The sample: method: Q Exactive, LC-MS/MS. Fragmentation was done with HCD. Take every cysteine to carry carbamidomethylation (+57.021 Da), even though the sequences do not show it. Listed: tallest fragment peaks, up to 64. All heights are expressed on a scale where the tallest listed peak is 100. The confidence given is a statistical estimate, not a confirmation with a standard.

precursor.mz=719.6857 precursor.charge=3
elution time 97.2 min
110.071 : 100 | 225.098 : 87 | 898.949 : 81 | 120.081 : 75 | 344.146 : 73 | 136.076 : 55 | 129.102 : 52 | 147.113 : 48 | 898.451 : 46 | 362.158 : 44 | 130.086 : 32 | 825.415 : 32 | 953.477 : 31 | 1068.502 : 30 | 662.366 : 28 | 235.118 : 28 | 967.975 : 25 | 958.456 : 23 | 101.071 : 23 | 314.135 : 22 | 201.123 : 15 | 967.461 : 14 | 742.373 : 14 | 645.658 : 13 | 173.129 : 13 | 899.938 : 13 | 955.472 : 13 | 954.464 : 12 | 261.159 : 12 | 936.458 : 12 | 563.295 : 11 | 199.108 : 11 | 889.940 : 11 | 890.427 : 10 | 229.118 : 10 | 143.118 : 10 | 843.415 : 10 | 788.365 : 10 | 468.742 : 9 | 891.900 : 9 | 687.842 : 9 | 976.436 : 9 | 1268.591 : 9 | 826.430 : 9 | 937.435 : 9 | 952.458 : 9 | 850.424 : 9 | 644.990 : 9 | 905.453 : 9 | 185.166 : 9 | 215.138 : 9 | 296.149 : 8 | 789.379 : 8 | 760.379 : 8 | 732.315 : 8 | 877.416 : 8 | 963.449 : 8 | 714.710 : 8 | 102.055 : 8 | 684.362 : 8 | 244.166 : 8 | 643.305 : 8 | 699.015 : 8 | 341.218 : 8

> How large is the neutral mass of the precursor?
2156.035 Da, where the mass equals 3 times (m/z − 1.00728).

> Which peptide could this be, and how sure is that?
SHHPTDITSLDQYVERMK (secure)

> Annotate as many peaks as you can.
101.07 = Q immonium, 102.06 = E immonium, 110.07 = H immonium, 129.10 = y1-H2O, 130.09 = y1-NH3, 136.08 = Y immonium, 147.11 = y1, 173.13 = SL-CO internal, 199.11 = PT internal, 201.12 = SL internal, 215.14 = IT internal, 225.10 = b2, 229.12 = DI internal, 235.12 = HP internal, 314.14 = PTD internal, 344.15 = b3-H2O, 362.16 = b3, 468.74 = y7-NH3++, 563.30 = y4, 644.99 = y16+++, 662.37 = y5, 788.37 = b7, 789.38 = b14-NH3++, 825.42 = y6, 889.94 = y15-NH3++, 898.45 = y15++, 898.95 = y15++ M+1, 936.46 = y7-NH3, 953.48 = y7, 958.46 = b9-H2O, 976.44 = b9, 1068.50 = y8